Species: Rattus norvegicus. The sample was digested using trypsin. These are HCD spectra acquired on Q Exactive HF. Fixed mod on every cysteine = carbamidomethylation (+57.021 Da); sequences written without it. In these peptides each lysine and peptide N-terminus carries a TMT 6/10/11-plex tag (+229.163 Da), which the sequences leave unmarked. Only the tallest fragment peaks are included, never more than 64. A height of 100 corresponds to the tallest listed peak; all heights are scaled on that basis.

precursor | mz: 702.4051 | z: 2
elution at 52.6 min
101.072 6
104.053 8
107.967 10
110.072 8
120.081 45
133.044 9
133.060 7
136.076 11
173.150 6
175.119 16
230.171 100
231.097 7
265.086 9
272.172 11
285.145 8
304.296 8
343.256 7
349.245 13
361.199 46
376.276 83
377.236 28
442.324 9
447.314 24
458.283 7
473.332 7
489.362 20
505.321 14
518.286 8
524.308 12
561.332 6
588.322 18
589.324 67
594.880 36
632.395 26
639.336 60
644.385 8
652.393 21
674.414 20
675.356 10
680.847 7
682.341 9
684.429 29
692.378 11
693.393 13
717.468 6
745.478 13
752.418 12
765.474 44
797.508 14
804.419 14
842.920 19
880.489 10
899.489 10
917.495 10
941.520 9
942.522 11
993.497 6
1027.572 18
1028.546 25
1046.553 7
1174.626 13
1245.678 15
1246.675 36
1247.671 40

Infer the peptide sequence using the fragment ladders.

The precursor's neutral mass is 1402.796 Da, given m/z 702.4051 and charge 2+.

The y series goes from the C-terminus, and its starting value is water plus a proton (19.018):
y1 376.276: +357.258 = K(+229.16)
y2 505.321: +129.045 = E
y3 652.393: +147.072 = F
y4 765.474: +113.081 = L/I
y5 880.489: +115.015 = D
y6 1027.572: +147.083 = F
From the last y ion to the whole peptide (MH+): 376.23 = F with the terminal +229.16

b ladder as read from the N-terminus, with a proton (1.007) as the base:
b1 377.236: +376.229 = F with the terminal +229.16
b2 524.308: +147.072 = F
b3 639.336: +115.028 = D
b4 752.418: +113.082 = L/I
b5 899.489: +147.071 = F
b6 1028.546: +129.057 = E
Final b -> MH+ less water: 357.25 = K(+229.16)

The spectrum is assigned to FFDLFEK, calculated mass 1402.790 Da. These steps cannot tell L from I.

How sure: 99%
Ion assignments:
- 120.081: immonium F
- 230.171: tag ion
- 349.245: a1
- 376.276: y1
- 377.236: b1
- 505.321: y2
- 524.308: b2
- 639.336: b3
- 652.393: y3
- 693.393: prec-H2O++
- 752.418: b4
- 765.474: y4
- 880.489: y5
- 899.489: b5
- 1027.572: y6
- 1028.546: b6